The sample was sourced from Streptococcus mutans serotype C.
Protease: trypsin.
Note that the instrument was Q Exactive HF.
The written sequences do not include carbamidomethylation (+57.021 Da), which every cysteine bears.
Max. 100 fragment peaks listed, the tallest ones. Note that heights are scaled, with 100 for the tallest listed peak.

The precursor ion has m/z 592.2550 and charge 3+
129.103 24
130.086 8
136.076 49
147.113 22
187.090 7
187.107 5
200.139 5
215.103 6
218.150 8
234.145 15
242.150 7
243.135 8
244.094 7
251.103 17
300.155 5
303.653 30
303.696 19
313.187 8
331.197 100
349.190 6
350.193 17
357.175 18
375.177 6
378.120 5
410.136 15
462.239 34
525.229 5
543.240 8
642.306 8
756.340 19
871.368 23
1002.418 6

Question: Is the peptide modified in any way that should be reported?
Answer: No, nothing to report.

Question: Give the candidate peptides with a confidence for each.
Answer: ADLQDVMMDYMMPSK (very strong)

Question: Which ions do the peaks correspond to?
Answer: y1-H2O 129.103, y1-NH3 130.086, Imm-Y 136.076, y1 147.113, int(DV-CO) 187.107, int(DV) 215.103, y2 234.145, int(LQ) 242.150, int(QD) 244.094, b3 300.155, y3-H2O 313.187, y3 331.197, int(DLQ) 357.175, int(MDY) 410.136, y4 462.239, b5-H2O 525.229, b5 543.240, b6 642.306, y6 756.340, y7 871.368, y8 1002.418

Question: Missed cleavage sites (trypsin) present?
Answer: No, none.

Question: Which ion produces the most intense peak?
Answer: The ion y3 accounts for m/z 331.197: the last 3 residues (PSK), charge 1+.

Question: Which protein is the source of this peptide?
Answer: D-alanine--D-alanyl carrier protein ligase (dltA, Q53526), residues 475 to 489.

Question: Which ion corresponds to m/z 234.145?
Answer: m/z 234.145, ion y2, the last 2 residues (SK), charge 1+.